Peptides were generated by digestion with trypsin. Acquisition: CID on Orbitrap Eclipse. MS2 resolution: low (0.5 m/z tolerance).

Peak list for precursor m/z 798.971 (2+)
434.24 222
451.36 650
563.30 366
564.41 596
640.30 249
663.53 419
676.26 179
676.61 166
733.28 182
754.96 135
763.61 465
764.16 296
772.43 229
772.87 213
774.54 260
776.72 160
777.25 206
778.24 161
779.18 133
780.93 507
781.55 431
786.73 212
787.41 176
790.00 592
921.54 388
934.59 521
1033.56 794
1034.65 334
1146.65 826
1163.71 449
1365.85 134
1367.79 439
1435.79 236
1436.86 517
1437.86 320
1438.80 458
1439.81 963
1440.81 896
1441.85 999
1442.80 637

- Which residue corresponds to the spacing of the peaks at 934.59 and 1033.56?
  The difference is 98.97, which corresponds to valine (V), residue mass 99.07.

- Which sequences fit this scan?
  [+304.2071]-EEIEEVLK[+304.2071] (very strong, 99%)

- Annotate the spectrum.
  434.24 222 b1
451.36 650 y1
563.30 366 b2
564.41 596 y2
640.30 249 ?
663.53 419 y3
676.26 179 b3
676.61 166 ?
733.28 182 ?
754.96 135 ?
763.61 465 ?
764.16 296 ?
772.43 229 ?
772.87 213 ?
774.54 260 y4-H2O
776.72 160 ?
777.25 206 ?
778.24 161 ?
779.18 133 ?
780.93 507 ?
781.55 431 ?
786.73 212 ?
787.41 176 b4-H2O
790.00 592 precursor-H2O^2+
921.54 388 y5
934.59 521 b5
1033.56 794 b6
1034.65 334 y6
1146.65 826 b7
1163.71 449 y7
1365.85 134 ?
1367.79 439 ?
1435.79 236 ?
1436.86 517 ?
1437.86 320 ?
1438.80 458 ?
1439.81 963 ?
1440.81 896 ?
1441.85 999 ?
1442.80 637 ?

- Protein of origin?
  Cell division protein FtsZ (ftsZ, A0A291Q5K3), residues 84 to 91.